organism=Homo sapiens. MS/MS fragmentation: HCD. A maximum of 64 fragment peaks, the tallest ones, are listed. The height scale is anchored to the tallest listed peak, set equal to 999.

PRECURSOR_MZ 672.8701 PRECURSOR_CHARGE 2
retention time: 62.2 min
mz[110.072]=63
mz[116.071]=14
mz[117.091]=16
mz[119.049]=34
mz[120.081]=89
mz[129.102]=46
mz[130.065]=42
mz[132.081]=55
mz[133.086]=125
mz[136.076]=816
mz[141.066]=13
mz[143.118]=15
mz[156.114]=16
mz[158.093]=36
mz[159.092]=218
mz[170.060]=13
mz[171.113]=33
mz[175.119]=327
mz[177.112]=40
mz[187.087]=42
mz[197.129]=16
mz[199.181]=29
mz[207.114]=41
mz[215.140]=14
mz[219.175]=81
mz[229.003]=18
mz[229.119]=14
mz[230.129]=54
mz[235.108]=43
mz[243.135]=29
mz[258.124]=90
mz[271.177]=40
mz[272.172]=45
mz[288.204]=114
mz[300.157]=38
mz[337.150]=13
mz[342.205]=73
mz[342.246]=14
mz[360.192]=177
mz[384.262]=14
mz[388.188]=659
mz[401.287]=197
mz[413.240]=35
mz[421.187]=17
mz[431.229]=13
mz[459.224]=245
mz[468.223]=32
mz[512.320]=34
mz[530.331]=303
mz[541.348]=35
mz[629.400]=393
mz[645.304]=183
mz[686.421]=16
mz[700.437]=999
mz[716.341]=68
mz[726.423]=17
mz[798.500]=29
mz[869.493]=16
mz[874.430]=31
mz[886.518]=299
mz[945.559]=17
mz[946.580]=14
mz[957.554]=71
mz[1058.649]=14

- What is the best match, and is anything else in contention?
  {"(-17.03)-QLYAWAVELIR": "confident"}

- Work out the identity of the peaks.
  700.437: y6, 136.076: imm. Y, 388.188: b3, 629.400: y5, 175.119: y1, 530.331: y4, 886.518: y7, 459.224: b4, 159.092: imm. W, 401.287: y3, 645.304: b5, 360.192: a3, 288.204: y2, 258.124: int. AW, 342.205: y6-NH3++, 957.554: y8, 716.341: b6, 230.129: int. AW-CO, 235.108: int. YA, 207.114: b2-H2O, 271.177: y2-NH3, 300.157: int. AVE, 158.093: y1-NH3, 413.240: int. AVEL, 512.320: y4-H2O, 171.113: int. AV, 243.135: int. EL, 421.187: int. YAW, 869.493: y7-NH3, 197.129: a2, 143.118: int. AV-CO, 384.262: y3-NH3, 215.140: int. EL-CO, 229.119: int. VE, 431.229: a4

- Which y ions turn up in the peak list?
  y1, y2, y3, y4, y5, y6, y7 and y8.

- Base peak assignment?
  That's y6 at m/z 700.437, in other words the last 6 residues (AVELIR), charge 1+.

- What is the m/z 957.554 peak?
  The m/z 957.554 peak is y8, meaning the last 8 residues (AWAVELIR), charge 1+.

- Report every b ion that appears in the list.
  b3, b4, b5 and b6.